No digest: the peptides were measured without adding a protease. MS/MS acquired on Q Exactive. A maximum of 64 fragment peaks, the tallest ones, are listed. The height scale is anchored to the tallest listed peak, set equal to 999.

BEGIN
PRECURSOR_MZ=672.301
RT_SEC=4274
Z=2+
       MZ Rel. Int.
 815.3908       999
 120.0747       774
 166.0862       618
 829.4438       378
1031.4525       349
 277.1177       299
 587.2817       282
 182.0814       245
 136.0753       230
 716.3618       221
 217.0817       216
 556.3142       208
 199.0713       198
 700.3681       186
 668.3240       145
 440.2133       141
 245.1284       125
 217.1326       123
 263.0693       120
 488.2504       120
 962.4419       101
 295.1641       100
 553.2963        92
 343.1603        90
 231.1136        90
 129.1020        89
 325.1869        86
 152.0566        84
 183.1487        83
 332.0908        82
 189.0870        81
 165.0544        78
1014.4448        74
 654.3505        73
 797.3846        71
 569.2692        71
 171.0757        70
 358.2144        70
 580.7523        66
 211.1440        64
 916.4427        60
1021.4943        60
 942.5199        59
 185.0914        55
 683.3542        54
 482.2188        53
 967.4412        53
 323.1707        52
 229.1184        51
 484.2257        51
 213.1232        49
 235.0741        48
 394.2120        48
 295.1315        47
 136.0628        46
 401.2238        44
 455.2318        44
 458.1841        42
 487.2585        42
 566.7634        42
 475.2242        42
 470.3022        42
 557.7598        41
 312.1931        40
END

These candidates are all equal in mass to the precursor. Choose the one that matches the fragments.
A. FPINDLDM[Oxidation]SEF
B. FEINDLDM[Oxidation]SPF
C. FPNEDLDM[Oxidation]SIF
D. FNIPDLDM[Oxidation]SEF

A
For the b and y ions, the match counts are 8 for A, 2 for B, 2 for C and 6 for D.

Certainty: 99%
Explained peaks:
* 815.3908 = b7
* 166.0862 = y1
* 1031.4525 = b9-H2O
* 277.1177 = y2-H2O
* 587.2817 = b5
* 700.3681 = b6
* 668.3240 = internal PINDLD
* 440.2133 = internal PIND
* 245.1284 = b2
* 217.1326 = a2
* 962.4419 = b8
* 553.2963 = internal PINDL
* 343.1603 = internal IND
* 325.1869 = internal PIN
* 797.3846 = b7-H2O
* 569.2692 = b5-H2O
* 358.2144 = b3
* 295.1315 = y2
* 455.2318 = b4-NH3